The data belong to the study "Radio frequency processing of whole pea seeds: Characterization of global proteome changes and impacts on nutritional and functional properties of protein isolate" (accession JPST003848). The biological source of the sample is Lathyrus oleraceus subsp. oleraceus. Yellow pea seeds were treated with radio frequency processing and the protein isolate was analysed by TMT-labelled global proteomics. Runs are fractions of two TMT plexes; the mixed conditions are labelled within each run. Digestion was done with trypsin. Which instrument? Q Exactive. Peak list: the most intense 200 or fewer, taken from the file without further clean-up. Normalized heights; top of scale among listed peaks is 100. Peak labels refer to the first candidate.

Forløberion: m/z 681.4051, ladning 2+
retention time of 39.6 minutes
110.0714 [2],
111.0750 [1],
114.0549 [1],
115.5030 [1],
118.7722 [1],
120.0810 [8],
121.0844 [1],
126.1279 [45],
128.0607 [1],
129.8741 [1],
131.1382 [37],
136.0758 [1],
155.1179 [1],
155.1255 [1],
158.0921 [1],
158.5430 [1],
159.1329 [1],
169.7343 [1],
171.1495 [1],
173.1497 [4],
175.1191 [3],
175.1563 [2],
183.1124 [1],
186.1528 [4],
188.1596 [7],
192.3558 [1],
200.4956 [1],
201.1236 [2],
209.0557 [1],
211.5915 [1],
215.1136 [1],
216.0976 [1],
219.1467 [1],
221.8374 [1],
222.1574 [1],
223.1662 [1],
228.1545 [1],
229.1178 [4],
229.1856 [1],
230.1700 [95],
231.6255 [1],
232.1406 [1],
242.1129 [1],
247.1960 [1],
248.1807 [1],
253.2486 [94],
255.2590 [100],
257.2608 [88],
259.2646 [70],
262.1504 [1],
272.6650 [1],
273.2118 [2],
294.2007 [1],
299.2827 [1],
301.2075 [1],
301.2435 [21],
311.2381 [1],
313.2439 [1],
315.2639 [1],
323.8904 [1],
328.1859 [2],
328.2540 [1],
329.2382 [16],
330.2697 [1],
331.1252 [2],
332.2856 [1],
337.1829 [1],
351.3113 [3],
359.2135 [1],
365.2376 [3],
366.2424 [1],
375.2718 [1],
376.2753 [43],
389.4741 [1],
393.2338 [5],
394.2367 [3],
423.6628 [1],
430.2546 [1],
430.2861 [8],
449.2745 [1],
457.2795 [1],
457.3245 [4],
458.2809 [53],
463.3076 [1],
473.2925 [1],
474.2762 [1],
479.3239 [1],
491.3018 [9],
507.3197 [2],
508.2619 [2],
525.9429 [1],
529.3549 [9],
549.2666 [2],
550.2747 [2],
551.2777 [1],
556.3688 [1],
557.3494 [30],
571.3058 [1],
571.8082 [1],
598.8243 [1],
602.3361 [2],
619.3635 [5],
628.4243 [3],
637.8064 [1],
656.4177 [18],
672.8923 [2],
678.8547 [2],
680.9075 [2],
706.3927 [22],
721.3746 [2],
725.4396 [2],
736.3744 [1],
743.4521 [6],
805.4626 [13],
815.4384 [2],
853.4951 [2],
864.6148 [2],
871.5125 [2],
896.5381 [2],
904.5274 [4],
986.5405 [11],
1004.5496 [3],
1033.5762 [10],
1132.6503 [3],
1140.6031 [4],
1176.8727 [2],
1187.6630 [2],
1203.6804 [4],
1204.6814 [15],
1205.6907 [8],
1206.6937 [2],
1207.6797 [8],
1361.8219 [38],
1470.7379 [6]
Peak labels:
y1 +K[TMT6plex]: 376.2753
y2 +D: 491.3018
y3 +Q: 619.3635
y4 +S: 706.3927
y5 +V: 805.4626
y6 +V: 904.5274
y7 +E: 1033.5762
b1 +[TMT6plex]-V: 329.2382
b2 +E: 458.2809
b3 +V: 557.3494
b4 +V: 656.4177
b5 +S: 743.4521
b6 +Q: 871.5125
b7 +D: 986.5405
y2-H2O: 473.2925
y2-NH3: 474.2762
y3-NH3: 602.3361
b5-H2O: 725.4396
b6-H2O: 853.4951
a1: 301.2435
a2: 430.2861
a3: 529.3549
a4: 628.4243
precursor-NH3^2: 672.8923
EVV internal: 328.1859
SQD internal: 331.1252
intact tag: 230.1700
tag reporter: 126.1279
tag reporter: 131.1382
Top hit: [TMT6plex]-VEVVSQDK[TMT6plex]
How sure: 0.99
PTMs: a TMT 6/10/11-plex tag on the N-terminus and a TMT 6/10/11-plex tag on K8
Elemental formula: C54[13C]8H106N12[15N]2O19
Error: -0.8 ppm
Matched intensity: 45%
Cleavages seen: 7 of 7
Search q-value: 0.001
Species: Pisum sativum